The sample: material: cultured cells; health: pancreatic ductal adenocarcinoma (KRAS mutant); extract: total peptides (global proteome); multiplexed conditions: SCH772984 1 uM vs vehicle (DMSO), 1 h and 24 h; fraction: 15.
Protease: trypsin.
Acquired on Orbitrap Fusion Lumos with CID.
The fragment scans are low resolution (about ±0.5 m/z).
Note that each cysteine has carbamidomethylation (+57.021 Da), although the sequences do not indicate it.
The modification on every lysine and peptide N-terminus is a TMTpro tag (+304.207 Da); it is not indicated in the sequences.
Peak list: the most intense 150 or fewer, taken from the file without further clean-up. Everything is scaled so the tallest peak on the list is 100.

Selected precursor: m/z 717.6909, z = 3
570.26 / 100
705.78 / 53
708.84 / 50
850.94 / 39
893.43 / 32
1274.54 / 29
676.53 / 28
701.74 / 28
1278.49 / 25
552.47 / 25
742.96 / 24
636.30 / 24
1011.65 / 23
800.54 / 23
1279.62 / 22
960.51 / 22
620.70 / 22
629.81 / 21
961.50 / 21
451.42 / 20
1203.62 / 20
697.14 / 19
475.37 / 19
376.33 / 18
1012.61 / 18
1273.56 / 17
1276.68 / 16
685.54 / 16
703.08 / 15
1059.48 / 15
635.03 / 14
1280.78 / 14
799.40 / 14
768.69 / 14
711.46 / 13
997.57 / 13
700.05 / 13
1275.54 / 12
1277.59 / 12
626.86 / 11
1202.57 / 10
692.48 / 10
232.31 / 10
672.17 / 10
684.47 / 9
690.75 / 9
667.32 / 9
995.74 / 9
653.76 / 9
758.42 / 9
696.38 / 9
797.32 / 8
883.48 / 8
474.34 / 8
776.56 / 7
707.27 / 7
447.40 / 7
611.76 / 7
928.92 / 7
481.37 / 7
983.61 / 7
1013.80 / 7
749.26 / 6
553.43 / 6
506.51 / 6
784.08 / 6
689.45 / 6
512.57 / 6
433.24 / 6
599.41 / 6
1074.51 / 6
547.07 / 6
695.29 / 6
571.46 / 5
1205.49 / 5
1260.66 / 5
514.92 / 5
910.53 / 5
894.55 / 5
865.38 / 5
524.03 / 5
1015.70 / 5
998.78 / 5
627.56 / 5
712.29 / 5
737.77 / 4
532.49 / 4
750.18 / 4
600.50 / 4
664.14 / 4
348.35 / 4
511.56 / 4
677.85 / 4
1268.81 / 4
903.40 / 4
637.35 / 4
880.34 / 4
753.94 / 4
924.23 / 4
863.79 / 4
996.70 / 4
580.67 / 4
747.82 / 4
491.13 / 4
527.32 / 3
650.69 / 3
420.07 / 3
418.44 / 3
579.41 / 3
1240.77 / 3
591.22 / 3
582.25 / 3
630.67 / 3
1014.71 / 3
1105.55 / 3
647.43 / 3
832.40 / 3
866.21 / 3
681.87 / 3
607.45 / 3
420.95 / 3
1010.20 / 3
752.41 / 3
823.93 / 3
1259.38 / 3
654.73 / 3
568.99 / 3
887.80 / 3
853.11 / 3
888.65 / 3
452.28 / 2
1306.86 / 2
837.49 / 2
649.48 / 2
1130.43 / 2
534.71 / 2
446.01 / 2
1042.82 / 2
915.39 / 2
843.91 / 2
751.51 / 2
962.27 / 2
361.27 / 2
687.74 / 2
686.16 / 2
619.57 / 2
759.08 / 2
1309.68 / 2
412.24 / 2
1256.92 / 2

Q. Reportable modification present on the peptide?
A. Yes, report oxidation on M2.

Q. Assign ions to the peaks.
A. 451.42 = y1 | 552.47 = y2 | 667.32 = y3 | 883.48 = y5 | 629.81 = y8^2+ | 758.42 = y10^2+ | 376.33 = b1 | 636.30 = b3 | 893.43 = b5 | 1105.55 = b7 | 635.03 = b8^2+ | 692.48 = b9^2+ | 742.96 = b10^2+ | 800.54 = b11^2+ | 850.94 = b12^2+ | 649.48 = y3-18 | 348.35 = a1 | 452.28 = y1 isotope | 637.35 = b3 isotope | 894.55 = b5 isotope

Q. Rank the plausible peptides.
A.
- AM(ox)LPCPDYDTDTK (almost certain, 99%)

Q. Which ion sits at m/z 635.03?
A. The signal at m/z 635.03 corresponds to b8^2+, namely the first 8 residues (AMLPCPDY), charge 2+.